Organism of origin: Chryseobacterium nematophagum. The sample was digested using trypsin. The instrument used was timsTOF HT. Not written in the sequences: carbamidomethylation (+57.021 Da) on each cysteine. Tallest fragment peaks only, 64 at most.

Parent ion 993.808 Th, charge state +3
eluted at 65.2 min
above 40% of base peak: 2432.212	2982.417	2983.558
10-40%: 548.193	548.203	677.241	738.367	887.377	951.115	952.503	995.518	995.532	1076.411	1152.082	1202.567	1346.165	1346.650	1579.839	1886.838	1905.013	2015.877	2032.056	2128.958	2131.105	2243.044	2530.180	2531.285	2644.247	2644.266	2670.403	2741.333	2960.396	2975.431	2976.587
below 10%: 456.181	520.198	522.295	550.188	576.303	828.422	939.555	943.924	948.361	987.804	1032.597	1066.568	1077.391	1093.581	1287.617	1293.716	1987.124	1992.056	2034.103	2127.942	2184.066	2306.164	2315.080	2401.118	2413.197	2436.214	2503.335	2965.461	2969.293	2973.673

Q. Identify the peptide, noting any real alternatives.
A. {"GACCVEGDVGAPLDKDELEILDTIFDK": "almost certain"}

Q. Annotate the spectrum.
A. y4 = 522.295, b5 = 548.193, b6 = 677.241, y6 = 738.367, b17 2+ = 887.377, b18 2+ = 943.924, b9 = 948.361, y25 3+ = 951.115, y16 2+ = 952.503, precursor-H2O 3+ = 987.804, b11 = 1076.411, y9 = 1093.581, y21 2+ = 1152.082, y24 2+ = 1346.165, b18 = 1886.838, b19 = 2015.877, y18 = 2032.056, b20 = 2128.958, y19 = 2131.105, y22 = 2432.212, y23 = 2531.285